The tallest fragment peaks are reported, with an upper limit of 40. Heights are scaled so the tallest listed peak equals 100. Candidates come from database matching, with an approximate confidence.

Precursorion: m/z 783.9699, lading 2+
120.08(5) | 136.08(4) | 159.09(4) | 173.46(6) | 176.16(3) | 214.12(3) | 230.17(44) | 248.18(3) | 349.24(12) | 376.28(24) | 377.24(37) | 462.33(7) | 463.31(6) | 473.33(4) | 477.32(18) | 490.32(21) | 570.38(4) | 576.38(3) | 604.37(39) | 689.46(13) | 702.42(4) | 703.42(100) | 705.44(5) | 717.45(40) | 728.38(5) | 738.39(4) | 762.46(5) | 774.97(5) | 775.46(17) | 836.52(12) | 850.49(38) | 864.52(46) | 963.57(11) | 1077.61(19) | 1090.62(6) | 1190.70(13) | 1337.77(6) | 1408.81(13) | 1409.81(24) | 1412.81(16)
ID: (+229.16)-FINLFPETK(+229.16)
Match confidence: secure
Alternative assignments: n/a
PTMs: a TMT 6/10/11-plex tag on the N-terminus and a TMT 6/10/11-plex tag on K9; Matched intensity: 81%; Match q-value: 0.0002; Protein's organism: Homo sapiens; Measured neutral mass: 1565.925 Da
Fragment ions: y4 703.42, b5 864.52, tag ion 230.17, b4 717.45, b3 604.37, y5 850.49, b1 377.24, y1 376.28, b2 490.32, y7 1077.61, y2 477.32, p-17(2+) 775.46, y8 1190.70, a4 689.46, a5 836.52, a1 349.24, y6 963.57, a2 462.33, b7 1090.62, p-18(2+) 774.97, Imm-F 120.08

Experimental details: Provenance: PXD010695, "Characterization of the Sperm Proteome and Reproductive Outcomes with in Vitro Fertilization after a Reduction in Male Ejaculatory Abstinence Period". In terms of species, the sample is from Homo sapiens. Recorded for this sample: material: sperm from semen; clinical group: normal. Proteins were digested with trypsin. Fragmentation by HCD; spectra measured on Orbitrap Fusion.